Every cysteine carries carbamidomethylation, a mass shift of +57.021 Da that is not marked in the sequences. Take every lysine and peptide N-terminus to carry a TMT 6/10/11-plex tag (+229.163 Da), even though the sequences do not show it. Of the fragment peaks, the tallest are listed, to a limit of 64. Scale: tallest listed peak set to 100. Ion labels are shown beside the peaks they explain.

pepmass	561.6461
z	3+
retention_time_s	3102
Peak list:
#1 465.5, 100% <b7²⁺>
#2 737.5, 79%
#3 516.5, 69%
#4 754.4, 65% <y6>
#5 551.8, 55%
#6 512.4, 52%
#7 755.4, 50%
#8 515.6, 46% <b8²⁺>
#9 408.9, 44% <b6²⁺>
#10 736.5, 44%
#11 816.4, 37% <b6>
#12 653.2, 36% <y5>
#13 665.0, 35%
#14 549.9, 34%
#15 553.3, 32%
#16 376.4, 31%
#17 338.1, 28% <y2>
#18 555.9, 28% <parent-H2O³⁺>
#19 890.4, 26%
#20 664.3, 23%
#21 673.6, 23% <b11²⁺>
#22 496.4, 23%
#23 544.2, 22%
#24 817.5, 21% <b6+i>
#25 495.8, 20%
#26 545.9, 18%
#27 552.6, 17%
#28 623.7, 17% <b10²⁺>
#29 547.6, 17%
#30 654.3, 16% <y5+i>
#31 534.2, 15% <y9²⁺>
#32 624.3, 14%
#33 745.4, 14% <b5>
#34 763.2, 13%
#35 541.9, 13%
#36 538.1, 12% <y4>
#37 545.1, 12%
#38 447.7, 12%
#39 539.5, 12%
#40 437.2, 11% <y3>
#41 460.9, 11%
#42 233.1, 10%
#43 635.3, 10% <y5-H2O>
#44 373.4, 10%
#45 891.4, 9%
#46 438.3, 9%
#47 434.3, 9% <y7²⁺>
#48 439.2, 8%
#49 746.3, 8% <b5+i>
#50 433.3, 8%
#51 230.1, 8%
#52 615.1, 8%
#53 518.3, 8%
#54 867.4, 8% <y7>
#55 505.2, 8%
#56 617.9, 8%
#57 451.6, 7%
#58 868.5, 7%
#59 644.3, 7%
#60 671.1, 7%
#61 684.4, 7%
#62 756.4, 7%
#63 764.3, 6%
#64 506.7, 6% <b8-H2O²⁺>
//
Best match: VTSVEAITDTVYR, probability 0.99
Modifications: only the fixed ones | Precursor error: +4.5 ppm | Intensity explained: 39% | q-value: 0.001 | Source protein: NAD(P)H-flavin reductase (fre, P0AEN3) | Observed mass: 1681.916 Da | Residues whose order the peaks leave open: V1-V4, Y12-R13

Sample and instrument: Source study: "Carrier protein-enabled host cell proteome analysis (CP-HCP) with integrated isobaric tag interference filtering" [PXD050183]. Organism(s): Escherichia coli. DH5-alpha E. coli grown in LB, lysed, trypsin-digested, TMT-labelled and multiplexed with varying carrier proteome and BSA; analysed on Orbitrap Fusion by data-dependent MS2 or SPS-MS3 with real-time search. Experimental condition: strain: DH5-alpha; material: cell lysate digest; medium: LB broth. The protease used was trypsin. Spectra from Orbitrap Fusion, fragmentation method CID. Low-resolution MS/MS; allow 0.5 m/z on fragment masses.